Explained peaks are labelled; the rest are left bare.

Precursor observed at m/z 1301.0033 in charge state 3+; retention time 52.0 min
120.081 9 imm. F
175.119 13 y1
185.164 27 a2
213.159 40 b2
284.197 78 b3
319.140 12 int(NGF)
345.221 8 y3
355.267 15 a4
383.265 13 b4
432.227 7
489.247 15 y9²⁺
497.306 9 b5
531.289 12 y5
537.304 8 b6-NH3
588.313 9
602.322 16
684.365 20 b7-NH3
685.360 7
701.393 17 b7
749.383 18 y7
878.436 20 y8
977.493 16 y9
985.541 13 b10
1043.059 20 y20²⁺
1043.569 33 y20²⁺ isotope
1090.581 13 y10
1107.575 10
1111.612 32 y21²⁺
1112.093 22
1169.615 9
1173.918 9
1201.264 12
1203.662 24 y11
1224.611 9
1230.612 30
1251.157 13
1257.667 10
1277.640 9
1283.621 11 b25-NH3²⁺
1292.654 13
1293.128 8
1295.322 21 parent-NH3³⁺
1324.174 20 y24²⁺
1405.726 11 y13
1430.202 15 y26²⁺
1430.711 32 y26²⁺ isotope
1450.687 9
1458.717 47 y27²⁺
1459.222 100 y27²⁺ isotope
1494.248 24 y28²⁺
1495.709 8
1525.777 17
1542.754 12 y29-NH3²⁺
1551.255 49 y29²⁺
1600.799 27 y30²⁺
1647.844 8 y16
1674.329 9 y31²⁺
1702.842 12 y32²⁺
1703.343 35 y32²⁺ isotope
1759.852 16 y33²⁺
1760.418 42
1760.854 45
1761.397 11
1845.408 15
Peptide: IVAVNGFVNAGPDFYDHPKVLNGASDLLVEAFGEIGR (98%)
Modified residues: none | Elemental formula: C178H270N46O53 | Error: +0.9 ppm | Explained intensity: 73% | Backbone bonds with an ion: 23 of 36 | Protein match: Endoribonuclease L-PSP (Amuc_1705, B2UMG7) | Organism: Akkermansia muciniphila | Residues the ladder does not order: I1-V2, P12-D13, F14-D16, P18-L21, N22-A24, S25-D26, A31-F32, G33-E34, I35-G36

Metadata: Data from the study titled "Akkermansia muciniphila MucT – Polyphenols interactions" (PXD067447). In terms of species, the sample is from Akkermansia muciniphila ATCC BAA-835. The sample: strain: MucT (ATCC BAA-835); material: cells; medium: basal medium; treatment: vehicle control; time: 12 h. Digested with trypsin. Fragment spectra were generated by HCD and measured on Orbitrap Exploris 480.